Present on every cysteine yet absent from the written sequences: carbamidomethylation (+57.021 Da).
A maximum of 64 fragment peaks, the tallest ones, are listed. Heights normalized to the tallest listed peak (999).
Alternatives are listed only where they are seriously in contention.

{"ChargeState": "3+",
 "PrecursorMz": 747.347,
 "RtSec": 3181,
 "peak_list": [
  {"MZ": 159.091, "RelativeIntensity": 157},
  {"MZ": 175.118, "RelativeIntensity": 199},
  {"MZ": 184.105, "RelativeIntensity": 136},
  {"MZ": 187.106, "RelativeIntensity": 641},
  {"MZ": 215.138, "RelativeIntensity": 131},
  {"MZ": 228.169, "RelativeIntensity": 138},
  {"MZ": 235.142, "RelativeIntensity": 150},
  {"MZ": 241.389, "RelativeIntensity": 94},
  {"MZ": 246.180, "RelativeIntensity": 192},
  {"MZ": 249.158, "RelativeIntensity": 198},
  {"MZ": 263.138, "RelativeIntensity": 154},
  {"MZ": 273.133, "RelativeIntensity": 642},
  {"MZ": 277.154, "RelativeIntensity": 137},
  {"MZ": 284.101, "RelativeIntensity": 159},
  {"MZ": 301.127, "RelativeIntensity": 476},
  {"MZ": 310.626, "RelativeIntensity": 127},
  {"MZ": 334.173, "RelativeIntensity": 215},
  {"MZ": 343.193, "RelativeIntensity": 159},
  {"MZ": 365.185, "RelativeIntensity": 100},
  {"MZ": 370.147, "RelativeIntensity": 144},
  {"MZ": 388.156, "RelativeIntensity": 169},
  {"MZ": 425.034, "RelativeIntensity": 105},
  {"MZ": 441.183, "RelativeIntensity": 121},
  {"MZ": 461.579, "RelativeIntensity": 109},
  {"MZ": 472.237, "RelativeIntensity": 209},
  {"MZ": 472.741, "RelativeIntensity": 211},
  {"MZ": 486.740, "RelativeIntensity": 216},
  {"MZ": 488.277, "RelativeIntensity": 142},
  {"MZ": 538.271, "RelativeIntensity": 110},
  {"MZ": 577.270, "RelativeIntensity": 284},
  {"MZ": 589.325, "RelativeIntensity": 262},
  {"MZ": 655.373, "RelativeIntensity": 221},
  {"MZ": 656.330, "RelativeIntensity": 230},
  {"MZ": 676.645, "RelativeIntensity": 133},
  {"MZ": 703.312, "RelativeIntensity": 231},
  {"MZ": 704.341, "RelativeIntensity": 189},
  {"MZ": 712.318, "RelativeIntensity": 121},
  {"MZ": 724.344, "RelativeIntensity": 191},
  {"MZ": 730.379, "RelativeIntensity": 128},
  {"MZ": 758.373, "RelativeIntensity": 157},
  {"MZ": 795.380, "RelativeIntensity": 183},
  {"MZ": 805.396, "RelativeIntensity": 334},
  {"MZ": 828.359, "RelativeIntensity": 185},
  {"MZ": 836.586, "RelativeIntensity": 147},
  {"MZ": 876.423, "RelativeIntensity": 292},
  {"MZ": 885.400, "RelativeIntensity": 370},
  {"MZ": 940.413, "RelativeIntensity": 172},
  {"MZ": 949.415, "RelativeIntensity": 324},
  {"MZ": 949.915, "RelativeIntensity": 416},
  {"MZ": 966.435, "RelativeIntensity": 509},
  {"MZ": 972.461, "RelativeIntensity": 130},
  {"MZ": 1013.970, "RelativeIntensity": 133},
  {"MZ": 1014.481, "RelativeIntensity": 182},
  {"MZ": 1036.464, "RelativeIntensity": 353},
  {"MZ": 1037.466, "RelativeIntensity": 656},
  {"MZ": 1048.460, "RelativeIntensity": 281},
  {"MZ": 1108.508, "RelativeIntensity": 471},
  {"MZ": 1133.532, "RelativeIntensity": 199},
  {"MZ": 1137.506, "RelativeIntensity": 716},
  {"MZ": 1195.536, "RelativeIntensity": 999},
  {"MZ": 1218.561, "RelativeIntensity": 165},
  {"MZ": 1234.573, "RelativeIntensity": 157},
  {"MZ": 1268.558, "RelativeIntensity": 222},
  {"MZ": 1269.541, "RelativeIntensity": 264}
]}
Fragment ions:
  246.180 y2
  488.277 y4
  589.325 y5
  704.341 y6
  805.396 y7
  876.423 y8
  1036.464 y9
  1137.506 y10
  1268.558 y11
  703.312 y12++
  828.359 y14++
  949.415 y16++
  343.193 b3
  472.237 b4
  972.461 b8
  486.740 b8++
  228.169 y2-H2O
  940.413 y16-H2O++
  730.379 b6-H2O
  187.106 a2
  370.147 int. YSH-H2O
  388.156 int. YSH
  949.915 y16++ 13C
Assignment: DVKEIYSHMTCATDTQNVK (99%)
Modified residues: only the fixed ones; Formula: C93H150N26O34S2; Backbone bonds with an ion: 13 of 18; Neutral mass: 2239.019 Da; Stretches of unproven order: D1-K3, Y6-S7, Q16-N17, V18-K19
Probably mixed in: YLGLYNDPNSNPK, 2+, precursor 747.86. Ions: b2 277.154, b3 334.173, y6 656.330, y8 885.400, y9 1048.460, y11 1218.561

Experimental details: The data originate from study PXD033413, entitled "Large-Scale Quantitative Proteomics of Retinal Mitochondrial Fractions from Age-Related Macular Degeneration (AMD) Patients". The analysed material came from Homo sapiens. Conditions of this sample: material: retinal pigment epithelium, organelle-enriched fraction; clinical group: early AMD (Minnesota Grading System stage 2). Cleavage enzyme: trypsin. The spectra were recorded on Orbitrap Fusion Lumos.